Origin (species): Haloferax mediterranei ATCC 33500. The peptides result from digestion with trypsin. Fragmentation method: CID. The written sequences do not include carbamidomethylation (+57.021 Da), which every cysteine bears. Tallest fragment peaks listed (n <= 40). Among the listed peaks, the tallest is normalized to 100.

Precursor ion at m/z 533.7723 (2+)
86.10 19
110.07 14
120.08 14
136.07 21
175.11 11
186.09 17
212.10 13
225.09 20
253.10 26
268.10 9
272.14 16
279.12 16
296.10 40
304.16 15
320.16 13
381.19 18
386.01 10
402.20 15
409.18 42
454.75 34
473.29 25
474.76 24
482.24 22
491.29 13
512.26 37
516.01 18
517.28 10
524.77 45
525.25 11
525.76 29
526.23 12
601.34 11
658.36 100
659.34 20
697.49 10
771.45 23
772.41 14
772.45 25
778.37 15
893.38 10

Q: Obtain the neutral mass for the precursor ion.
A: The m/z less the proton mass (1.00728), all multiplied by 2, is 1065.530 Da.

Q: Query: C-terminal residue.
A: Arginine, R.

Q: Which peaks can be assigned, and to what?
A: 86.10 [imm(L/I)], 175.11 [y1+], 268.10 [a2+], 272.14 [y2-NH3+], 296.10 [b2+], 381.19 [a3+], 409.18 [b3+], 454.75 [y8++], 473.29 [y4+], 524.77 [prec-H2O++], 525.25 [prec-NH3++], 601.34 [y5+], 658.36 [y6+], 771.45 [y7+], 778.37 [b7+]

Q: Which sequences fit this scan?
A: {"(carb)-DHLGQAINR": "high"}

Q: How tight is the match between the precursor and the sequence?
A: The deviation from the calculated m/z of 533.7731 is -1.4 ppm.

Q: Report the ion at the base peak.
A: That's y6+ at m/z 658.36, in other words the last 6 residues (GQAINR), charge 1+.